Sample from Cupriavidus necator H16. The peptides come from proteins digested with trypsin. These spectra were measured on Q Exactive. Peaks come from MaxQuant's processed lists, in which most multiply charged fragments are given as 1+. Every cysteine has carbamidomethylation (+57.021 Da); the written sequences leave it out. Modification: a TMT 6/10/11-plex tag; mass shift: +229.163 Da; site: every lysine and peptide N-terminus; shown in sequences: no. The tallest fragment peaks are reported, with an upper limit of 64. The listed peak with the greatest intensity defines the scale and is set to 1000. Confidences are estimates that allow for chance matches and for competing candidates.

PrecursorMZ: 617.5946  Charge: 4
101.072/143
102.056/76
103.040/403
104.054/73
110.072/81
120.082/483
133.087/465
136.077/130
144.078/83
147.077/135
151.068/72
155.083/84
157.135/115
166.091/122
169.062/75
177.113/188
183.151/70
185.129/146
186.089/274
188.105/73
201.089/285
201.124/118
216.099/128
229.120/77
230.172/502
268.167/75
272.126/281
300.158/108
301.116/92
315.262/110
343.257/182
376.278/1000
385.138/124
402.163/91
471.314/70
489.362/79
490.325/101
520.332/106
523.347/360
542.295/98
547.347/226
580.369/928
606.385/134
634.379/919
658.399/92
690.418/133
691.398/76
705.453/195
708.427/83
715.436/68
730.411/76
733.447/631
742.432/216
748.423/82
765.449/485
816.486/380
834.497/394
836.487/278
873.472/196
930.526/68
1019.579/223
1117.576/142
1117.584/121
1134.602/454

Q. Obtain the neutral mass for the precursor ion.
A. Taking the proton mass 1.00728 off the m/z and then multiplying by 4 gives 2466.349 Da.

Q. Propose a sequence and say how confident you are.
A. {"LFGSVTNADIAEALAGQGFK": 0.99}

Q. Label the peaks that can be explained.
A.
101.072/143 [immonium Q]
102.056/76 [immonium E]
103.040/403 [?]
104.054/73 [?]
110.072/81 [?]
120.082/483 [immonium F]
133.087/465 [?]
136.077/130 [?]
144.078/83 [?]
147.077/135 [?]
151.068/72 [?]
155.083/84 [?]
157.135/115 [internal IA-CO]
166.091/122 [?]
169.062/75 [?]
177.113/188 [?]
183.151/70 [?]
185.129/146 [internal IA]
186.089/274 [internal NA]
188.105/73 [internal TN-CO]
201.089/285 [internal AE]
201.124/118 [internal VT]
216.099/128 [internal TN]
229.120/77 [internal DI]
230.172/502 [tag ion]
268.167/75 [?]
272.126/281 [internal AEA]
300.158/108 [internal ADI]
301.116/92 [internal NAD]
315.262/110 [a1]
343.257/182 [b1]
376.278/1000 [y1]
385.138/124 [?]
402.163/91 [internal TNAD]
471.314/70 [?]
489.362/79 [?]
490.325/101 [b2]
520.332/106 [?]
523.347/360 [y2]
542.295/98 [?]
547.347/226 [b3]
580.369/928 [y3]
606.385/134 [a4]
634.379/919 [b4]
658.399/92 [?]
690.418/133 [y4-H2O]
691.398/76 [y4-NH3]
705.453/195 [a5]
708.427/83 [y4]
715.436/68 [b5-H2O]
730.411/76 [?]
733.447/631 [b5]
742.432/216 [?]
748.423/82 [y5-NH3]
765.449/485 [y5]
816.486/380 [b6-H2O]
834.497/394 [b6]
836.487/278 [y6]
873.472/196 [?]
930.526/68 [b7-H2O]
1019.579/223 [b8]
1117.576/142 [b9-NH3]
1117.584/121 [?]
1134.602/454 [b9]

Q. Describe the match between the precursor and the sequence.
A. Theoretical m/z 617.5954; mass error -1.3 ppm.

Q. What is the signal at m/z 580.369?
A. What appears at m/z 580.369 is y3, namely the last 3 residues (GFK), charge 1+.